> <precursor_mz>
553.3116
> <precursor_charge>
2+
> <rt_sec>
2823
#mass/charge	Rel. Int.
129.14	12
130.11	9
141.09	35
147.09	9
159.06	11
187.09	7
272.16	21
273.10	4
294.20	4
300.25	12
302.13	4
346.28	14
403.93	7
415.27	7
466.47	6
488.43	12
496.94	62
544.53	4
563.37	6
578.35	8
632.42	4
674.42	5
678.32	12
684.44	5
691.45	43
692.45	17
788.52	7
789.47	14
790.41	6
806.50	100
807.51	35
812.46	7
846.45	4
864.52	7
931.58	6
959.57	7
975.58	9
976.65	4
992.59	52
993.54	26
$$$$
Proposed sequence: IWDLRQFK, probability 0.99
Error: +0.6 ppm; Bond coverage: 7 of 7; Source protein: Glutamate-rich WD repeat-containing protein 1 (GRWD1, Q9BQ67); Residues: 334-341
Peak identities: 147.09 [y1] | 294.20 [y2] | 578.35 [y4] | 691.45 [y5] | 346.28 [y5^2+] | 806.50 [y6] | 403.93 [y6^2+] | 992.59 [y7] | 496.94 [y7^2+] | 300.25 [b2] | 415.27 [b3] | 684.44 [b5] | 812.46 [b6] | 959.57 [b7] | 129.14 [y1-H2O] | 674.42 [y5-NH3] | 788.52 [y6-H2O] | 789.47 [y6-NH3] | 975.58 [y7-NH3] | 272.16 [a2] | 931.58 [a7] | 544.53 [precursor-H2O^2+] | 159.06 [Imm-W] | 692.45 [y5 isotope] | 790.41 [y6-NH3 isotope] | 807.51 [y6 isotope] | 976.65 [y7-NH3 isotope] | 993.54 [y7 isotope]

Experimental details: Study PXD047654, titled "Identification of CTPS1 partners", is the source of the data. Origin (species): Homo sapiens. Sample details: strain: HEK293T; material: cells; extract: GFP-Trap immunoprecipitate, on-bead tryptic digest. enzyme=trypsin. Instrument: Orbitrap Fusion (fragmentation by HCD). MS2 resolution: low (0.5 m/z tolerance).